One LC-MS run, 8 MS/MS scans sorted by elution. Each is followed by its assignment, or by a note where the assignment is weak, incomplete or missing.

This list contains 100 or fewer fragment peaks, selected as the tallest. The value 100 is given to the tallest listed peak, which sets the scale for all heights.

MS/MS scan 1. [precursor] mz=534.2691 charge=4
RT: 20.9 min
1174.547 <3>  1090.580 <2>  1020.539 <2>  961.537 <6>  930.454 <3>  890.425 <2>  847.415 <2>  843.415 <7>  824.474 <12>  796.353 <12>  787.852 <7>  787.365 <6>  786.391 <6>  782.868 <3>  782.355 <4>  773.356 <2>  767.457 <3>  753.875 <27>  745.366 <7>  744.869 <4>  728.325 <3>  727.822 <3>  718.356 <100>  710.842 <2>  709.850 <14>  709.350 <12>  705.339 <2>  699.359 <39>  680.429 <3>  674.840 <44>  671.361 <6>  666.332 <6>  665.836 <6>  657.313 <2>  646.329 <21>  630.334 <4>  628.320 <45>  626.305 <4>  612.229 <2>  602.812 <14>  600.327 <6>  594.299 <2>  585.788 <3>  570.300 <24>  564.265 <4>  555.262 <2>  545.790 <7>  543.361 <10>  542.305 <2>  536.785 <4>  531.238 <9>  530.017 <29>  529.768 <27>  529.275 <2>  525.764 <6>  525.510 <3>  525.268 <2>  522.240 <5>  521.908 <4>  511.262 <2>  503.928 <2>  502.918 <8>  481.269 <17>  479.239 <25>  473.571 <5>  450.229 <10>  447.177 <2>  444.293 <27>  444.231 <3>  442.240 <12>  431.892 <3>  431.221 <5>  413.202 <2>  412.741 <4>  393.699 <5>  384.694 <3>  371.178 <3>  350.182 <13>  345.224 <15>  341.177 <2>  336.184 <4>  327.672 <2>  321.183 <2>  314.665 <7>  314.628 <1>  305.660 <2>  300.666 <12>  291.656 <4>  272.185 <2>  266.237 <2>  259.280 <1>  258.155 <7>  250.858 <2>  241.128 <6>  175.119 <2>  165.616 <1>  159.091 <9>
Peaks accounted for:
mz,ion
175.119,y1
345.224,y3
444.293,y4
543.361,y5
272.185,y5^2
767.457,y7
824.474,y8
412.741,y8^2
961.537,y9
481.269,y9^2
321.183,y9^3
1090.580,y10
545.790,y10^2
602.812,y11^2
646.329,y12^2
431.221,y12^3
674.840,y13^2
450.229,y13^3
718.356,y14^2
479.239,y14^3
753.875,y15^2
502.918,y15^3
890.425,y17^2
626.305,y18^3
258.155,b2
442.240,b4
628.320,b5
314.665,b5^2
699.359,b6
350.182,b6^2
786.391,b7
393.699,b7^2
843.415,b8
727.822,b14^2
796.353,b15^2
531.238,b15^3
564.265,b16^3
536.785,y10-H2O^2
594.299,y11-NH3^2
665.836,y13-H2O^2
666.332,y13-NH3^2
709.350,y14-H2O^2
744.869,y15-H2O^2
745.366,y15-NH3^2
241.128,b2-NH3
305.660,b5-H2O^2
341.177,b6-H2O^2
384.694,b7-H2O^2
413.202,b8-H2O^2
600.327,a5
671.361,a6
529.768,prec-H2O^4
530.017,prec-NH3^4
159.091,imm W
709.850,y14-H2O^2 13C
728.325,b14^2 13C
Call: TRPSWASGSNEHGSHVVGLR, very strong, 99%
Mods: none; Observed mass: 2133.047 Da; Residues whose order the peaks leave open: T1-R2, G18-L19

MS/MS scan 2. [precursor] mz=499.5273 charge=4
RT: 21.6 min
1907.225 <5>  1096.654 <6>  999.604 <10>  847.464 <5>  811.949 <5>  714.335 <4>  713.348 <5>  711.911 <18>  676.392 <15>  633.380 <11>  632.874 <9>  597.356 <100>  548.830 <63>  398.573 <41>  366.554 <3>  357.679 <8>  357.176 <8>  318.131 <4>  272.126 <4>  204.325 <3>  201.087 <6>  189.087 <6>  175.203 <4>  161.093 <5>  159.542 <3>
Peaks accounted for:
mz,ion
999.604,y9
1096.654,y10
548.830,y10^2
597.356,y11^2
398.573,y11^3
632.874,y12^2
676.392,y13^2
711.911,y14^2
811.949,y16^2
847.464,y17^2
189.087,b2
713.348,b8-H2O
161.093,a2
201.087,int(AE)
272.126,int(AAE)
633.380,y12^2 13C
Call: TSIAAEASAPPPEKVAAKTR, strong, 90%
Mods: none; Observed mass: 1994.080 Da; Residues whose order the peaks leave open: T1-S2, A5-E6, P12-R20

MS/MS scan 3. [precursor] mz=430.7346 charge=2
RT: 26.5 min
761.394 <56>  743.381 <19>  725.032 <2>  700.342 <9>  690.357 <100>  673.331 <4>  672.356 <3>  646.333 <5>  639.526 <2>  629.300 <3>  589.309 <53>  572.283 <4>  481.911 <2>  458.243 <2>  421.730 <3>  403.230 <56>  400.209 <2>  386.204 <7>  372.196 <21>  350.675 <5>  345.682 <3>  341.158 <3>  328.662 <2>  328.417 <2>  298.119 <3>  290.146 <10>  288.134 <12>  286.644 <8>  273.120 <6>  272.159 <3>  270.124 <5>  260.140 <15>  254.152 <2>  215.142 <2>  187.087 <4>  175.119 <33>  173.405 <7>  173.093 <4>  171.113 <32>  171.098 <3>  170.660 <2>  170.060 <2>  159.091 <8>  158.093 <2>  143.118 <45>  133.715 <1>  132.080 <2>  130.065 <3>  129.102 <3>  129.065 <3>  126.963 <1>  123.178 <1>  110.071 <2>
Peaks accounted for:
mz,ion
175.119,y1
290.146,y2
403.230,y3
589.309,y4
690.357,y5
345.682,y5^2
761.394,y6
171.113,b2
272.159,b3
458.243,b4
158.093,y1-NH3
273.120,y2-NH3
386.204,y3-NH3
572.283,y4-NH3
286.644,y4-NH3^2
673.331,y5-NH3
743.381,y6-H2O
372.196,y6-H2O^2
254.152,b3-H2O
143.118,a2
421.730,prec-H2O^2
173.093,int(AT)
260.140,int(TW-CO)
270.124,int(TW-H2O)
288.134,int(TW)
159.091,imm W
Call: VATWLDR, very strong, 99%
Mods: none; Observed mass: 859.455 Da; Residues whose order the peaks leave open: none

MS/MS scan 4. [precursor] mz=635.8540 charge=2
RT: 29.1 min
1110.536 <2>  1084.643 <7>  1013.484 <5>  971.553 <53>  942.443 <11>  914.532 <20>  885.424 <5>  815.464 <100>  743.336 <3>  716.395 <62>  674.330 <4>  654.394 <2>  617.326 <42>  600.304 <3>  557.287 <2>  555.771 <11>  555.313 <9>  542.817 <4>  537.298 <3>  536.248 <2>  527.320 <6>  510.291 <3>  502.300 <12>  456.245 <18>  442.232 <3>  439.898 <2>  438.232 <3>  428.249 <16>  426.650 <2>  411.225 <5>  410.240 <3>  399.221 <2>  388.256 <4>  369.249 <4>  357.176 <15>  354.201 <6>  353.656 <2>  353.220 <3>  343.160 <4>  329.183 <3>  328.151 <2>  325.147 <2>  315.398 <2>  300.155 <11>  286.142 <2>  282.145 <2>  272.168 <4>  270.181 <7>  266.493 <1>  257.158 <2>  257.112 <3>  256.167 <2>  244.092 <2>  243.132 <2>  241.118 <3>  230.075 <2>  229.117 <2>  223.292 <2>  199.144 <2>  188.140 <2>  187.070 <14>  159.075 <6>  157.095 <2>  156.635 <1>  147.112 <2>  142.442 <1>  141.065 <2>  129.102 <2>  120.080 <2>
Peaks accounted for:
mz,ion
716.395,y6
815.464,y7
914.532,y8
286.142,b3
357.176,b4
456.245,b5
555.313,b6
438.232,b5-H2O
537.298,b6-H2O
329.183,a4
428.249,a5
527.320,a6
159.075,int(AD-CO)
187.070,int(AD)
199.144,int(VV)
229.117,int(DL)
243.132,int(LE)
270.181,int(AVV)
300.155,int(LAD)
399.221,int(VLAD)
Call: DGIAVVLADLER, moderate, 65%; else DGIAVLVADLER, very weak, 5%
The peaks leave doubt about the order of one residue pair.
Observed mass: 1269.693 Da

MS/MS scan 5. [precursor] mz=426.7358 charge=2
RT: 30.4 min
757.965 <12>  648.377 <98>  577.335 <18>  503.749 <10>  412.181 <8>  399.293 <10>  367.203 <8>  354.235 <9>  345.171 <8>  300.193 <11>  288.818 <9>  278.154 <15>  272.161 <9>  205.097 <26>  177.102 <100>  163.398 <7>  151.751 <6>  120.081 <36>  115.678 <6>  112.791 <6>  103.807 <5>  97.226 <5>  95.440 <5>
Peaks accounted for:
mz,ion
278.154,y2
577.335,y5
648.377,y6
205.097,b2
177.102,a2
272.161,int(ASL)
300.193,int(SLV)
120.081,imm F
Call: GFASLVMK, strong, 90%
Mods: none; Observed mass: 851.457 Da; Residues whose order the peaks leave open: G1-F2, S4-V6, M7-K8

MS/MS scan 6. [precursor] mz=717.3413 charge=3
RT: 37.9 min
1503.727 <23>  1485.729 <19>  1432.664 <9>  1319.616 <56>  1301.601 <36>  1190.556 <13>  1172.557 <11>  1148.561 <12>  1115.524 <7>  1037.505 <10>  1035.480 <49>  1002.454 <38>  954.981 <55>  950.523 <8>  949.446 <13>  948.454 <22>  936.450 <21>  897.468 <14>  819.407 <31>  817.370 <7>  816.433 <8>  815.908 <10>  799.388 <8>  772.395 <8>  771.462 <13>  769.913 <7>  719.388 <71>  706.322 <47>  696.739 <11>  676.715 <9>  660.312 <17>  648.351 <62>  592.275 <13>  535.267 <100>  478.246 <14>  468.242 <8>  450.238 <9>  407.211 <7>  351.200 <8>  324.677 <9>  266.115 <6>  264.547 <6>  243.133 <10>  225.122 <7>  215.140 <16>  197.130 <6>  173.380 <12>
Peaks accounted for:
mz,ion
592.275,y5
706.322,y6
819.407,y7
948.454,y8
1035.480,y9
1148.561,y10
468.242,b5
817.370,b8
1002.454,b10
1115.524,b11
266.115,b3-H2O
450.238,b5-H2O
Call: EGPLADFSGQISEINADQMK, strong, 90%
Mods: none; Observed mass: 2149.002 Da; Residues whose order the peaks leave open: E1-A5, D6-S8, G9-Q10, A16-K20

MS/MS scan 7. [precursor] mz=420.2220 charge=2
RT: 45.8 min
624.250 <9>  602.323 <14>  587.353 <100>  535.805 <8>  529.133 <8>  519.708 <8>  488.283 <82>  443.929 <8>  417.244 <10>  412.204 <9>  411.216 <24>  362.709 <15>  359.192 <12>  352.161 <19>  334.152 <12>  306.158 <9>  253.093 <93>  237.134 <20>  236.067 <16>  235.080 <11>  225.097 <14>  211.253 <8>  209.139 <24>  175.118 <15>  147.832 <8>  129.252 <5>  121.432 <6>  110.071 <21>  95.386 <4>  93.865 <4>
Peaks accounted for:
mz,ion
175.118,y1
417.244,y3
488.283,y4
587.353,y5
362.709,y6^2
253.093,b2
352.161,b3
235.080,b2-H2O
334.152,b3-H2O
225.097,a2
411.216,prec-H2O^2
209.139,int(HV-CO)
237.134,int(HV)
110.071,imm H
Call: DHVAIER, very strong, 99%
Mods: none; Observed mass: 838.429 Da; Residues whose order the peaks leave open: I5-E6

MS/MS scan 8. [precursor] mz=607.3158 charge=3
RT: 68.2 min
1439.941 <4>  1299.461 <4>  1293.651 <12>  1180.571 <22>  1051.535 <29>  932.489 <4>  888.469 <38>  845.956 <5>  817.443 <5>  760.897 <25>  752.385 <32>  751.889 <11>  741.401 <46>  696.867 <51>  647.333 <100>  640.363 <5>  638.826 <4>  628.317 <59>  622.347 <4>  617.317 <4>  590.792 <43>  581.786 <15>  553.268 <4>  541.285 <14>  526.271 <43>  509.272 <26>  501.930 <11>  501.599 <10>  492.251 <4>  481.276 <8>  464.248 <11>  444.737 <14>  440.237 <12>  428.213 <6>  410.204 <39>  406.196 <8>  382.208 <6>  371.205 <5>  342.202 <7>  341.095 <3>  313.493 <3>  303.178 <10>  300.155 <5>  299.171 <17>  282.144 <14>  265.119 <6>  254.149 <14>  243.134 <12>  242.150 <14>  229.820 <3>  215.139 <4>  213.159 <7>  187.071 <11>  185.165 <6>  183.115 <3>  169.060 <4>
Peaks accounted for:
mz,ion
303.178,y3
440.237,y4
541.285,y5
628.317,y6
741.401,y7
371.205,y7^2
888.469,y8
444.737,y8^2
1051.535,y9
526.271,y9^2
1180.571,y10
590.792,y10^2
1293.651,y11
647.333,y11^2
696.867,y12^2
760.897,y13^2
817.443,y14^2
845.956,y15^2
187.071,b2
300.155,b3
428.213,b4
640.363,b6
581.786,y10-H2O^2
638.826,y11-NH3^2
751.889,y13-H2O^2
169.060,b2-H2O
282.144,b3-H2O
410.204,b4-H2O
509.272,b5-H2O
752.385,b7-NH3
185.165,int(VL-CO)
213.159,int(VL)
215.139,int(LE-CO)
242.150,int(LQ)
243.134,int(LE)
299.171,int(GLQ)
342.202,int(VLE)
406.196,int(LEY)
553.268,int(LEYF)
Call: EGLQVLEYFLSTHGAR, very strong, 99%
Mods: none; Observed mass: 1818.926 Da; Residues whose order the peaks leave open: G14-R16

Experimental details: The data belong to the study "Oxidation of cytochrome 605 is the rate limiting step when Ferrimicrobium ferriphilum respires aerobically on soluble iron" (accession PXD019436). Source species: Ferrimicrobium acidiphilum DSM 19497. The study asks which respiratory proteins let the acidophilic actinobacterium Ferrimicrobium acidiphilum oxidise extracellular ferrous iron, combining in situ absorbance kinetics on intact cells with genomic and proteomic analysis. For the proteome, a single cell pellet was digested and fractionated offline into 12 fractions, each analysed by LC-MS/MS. The peptides come from proteins digested with trypsin. Instrument = Orbitrap Fusion; fragmentation = HCD.